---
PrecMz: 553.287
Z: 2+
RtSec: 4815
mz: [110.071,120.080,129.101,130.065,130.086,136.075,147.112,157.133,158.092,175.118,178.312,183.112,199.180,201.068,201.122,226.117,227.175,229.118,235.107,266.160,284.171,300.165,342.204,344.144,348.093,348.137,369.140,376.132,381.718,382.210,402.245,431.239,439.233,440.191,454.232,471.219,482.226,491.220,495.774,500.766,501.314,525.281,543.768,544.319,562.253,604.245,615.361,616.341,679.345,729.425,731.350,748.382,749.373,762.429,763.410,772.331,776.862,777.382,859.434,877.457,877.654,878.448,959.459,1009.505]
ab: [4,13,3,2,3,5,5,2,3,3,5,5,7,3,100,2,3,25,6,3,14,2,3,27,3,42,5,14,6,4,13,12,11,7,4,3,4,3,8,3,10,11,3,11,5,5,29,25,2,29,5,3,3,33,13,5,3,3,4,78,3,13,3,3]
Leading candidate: DLDFALFHK (confidence 99%)
Modifications: none
Chemical formula: C53H76N12O14
Bonds covered: 8 of 8
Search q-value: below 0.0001
Measured neutral mass: 1104.559 Da
Termini: one end was not made by the enzyme
Peak annotations: 110.071 immonium H | 120.080 immonium F | 129.101 y1-H2O | 130.086 y1-NH3 | 147.112 y1 | 201.122 a2 | 229.118 b2 | 266.160 y2-H2O | 284.171 y2 | 344.144 b3 | 381.718 y6 2+ | 431.239 y3 | 439.233 y7 2+ | 495.774 y8 2+ | 544.319 y4 | 562.253 b5 | 615.361 y5 | 762.429 y6 | 877.457 y7 | 959.459 b8

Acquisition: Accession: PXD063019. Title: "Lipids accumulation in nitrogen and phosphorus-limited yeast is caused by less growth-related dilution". The study covers Yarrowia lipolytica and Rhodotorula toruloides. Sample conditions: strain: IFO0880; material: cells; method: label-free data-dependent acquisition, Orbitrap Fusion Lumos. Enzymatic digestion was performed using trypsin. The spectra were recorded with HCD fragmentation.